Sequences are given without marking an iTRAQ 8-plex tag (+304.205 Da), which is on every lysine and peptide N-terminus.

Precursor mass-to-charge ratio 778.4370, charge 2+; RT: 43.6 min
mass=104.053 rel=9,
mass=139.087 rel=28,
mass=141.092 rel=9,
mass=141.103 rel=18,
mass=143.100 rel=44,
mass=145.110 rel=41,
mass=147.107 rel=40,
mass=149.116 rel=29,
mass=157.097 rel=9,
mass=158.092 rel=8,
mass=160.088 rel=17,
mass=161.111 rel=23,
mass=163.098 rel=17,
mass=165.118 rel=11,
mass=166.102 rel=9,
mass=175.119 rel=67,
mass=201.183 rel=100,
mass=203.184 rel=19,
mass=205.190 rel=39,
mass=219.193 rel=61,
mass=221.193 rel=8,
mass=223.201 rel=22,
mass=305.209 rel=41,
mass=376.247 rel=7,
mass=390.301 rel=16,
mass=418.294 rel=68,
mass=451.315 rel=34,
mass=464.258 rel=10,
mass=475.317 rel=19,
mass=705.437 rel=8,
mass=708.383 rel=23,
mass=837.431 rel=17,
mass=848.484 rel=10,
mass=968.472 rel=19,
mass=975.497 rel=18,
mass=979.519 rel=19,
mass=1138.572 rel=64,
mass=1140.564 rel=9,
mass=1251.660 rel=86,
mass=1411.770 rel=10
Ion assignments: 418.29 -> b1 | 175.12 -> y1 | 1138.57 -> y10 | 708.38 -> y6 | 979.52 -> b6 | 968.47 -> y8 | 475.32 -> b2 | 837.43 -> y7 | 390.30 -> a1 | 848.48 -> b5 | 464.26 -> y4 | 104.05 -> Imm-M | 158.09 -> y1-NH3
Top hit: LGLMEMIAFAR (99%)
Modifications: only the fixed ones
Molecular formula: C63[13C]7H118N17[15N]O17S2
Theoretical neutral mass: 1554.8569 Da
Share of listed intensity explained: 31%
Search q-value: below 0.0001
Measured neutral mass: 1554.859 Da

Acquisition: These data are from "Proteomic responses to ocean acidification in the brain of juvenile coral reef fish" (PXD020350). The sample under study is from Acanthochromis polyacanthus. The study examines how elevated CO2 (short-term, long-term developmental and inter-generational exposure) affects the brain proteome of 5-week-old juvenile spiny damselfish whose parents were either behaviourally sensitive or tolerant to elevated CO2. Pools of three brains per treatment and parental phenotype were labelled with iTRAQ 8-plex, giving two experiments (two family lines) each mixing four CO2 treatments for two parental phenotypes. Sample details: material: whole brain; time: juvenile, 5 weeks old; extract: protein, tryptic peptides, SCX fractionated; mixed channels: control and elevated CO2 (short-term, long-term, inter-generational) for sensitive and tolerant parental phenotypes. The proteins underwent trypsin digestion. Note that the instrument was Q Exactive HF.